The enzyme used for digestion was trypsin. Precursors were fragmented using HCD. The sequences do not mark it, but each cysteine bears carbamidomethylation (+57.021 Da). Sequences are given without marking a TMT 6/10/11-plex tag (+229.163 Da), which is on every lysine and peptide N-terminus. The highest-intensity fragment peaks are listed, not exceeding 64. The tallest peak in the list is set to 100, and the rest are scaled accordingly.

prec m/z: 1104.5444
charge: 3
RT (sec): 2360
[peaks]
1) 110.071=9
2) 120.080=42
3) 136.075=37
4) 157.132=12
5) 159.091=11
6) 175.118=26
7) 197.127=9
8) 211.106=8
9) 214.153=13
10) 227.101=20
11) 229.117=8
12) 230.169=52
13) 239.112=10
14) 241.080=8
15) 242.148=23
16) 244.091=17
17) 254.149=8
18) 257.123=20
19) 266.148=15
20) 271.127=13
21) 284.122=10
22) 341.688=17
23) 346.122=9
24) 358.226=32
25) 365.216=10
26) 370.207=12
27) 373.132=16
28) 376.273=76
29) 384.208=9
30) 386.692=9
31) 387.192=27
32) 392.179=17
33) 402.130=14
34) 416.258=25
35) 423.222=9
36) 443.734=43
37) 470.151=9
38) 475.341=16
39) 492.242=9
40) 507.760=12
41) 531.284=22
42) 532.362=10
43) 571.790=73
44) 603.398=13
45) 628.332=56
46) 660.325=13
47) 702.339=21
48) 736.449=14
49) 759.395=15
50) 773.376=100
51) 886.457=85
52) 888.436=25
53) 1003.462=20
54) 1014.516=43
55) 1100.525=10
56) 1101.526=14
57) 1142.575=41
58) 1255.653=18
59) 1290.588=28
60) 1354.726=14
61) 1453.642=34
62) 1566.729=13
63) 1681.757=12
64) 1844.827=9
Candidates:
  QPSCALQQLVLYDIYWTDEVEDQLR, 99%
Molecular formula: C145[13C]4H228N35[15N]O47S
Error: -8.1 ppm
Bond coverage: 20 of 24
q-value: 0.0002
Observed mass: 3310.611 Da
Fragment annotation: 136.08 is immonium Y | 159.09 is immonium W | 175.12 is y1 | 214.15 is LQ-CO internal | 229.12 is DI internal | 230.17 is tag ion | 242.15 is LQ internal | 244.09 is DQ internal | 257.12 is QQ internal | 266.15 is y4^2 | 346.12 is TDE internal | 358.23 is b1 | 370.21 is LQQ internal | 373.13 is EDQ internal | 392.18 is LYD internal | 416.26 is y3 | 531.28 is y4 | 660.33 is y5 | 702.34 is b4 | 759.40 is y6 | 773.38 is b5 | 886.46 is b6 | 888.44 is y7 | 1003.46 is y8 | 1014.52 is b7 | 1142.58 is b8 | 1255.65 is b9 | 1290.59 is y10 | 1354.73 is b10 | 1453.64 is y11 | 1566.73 is y12 | 1681.76 is y13 | 1844.83 is y14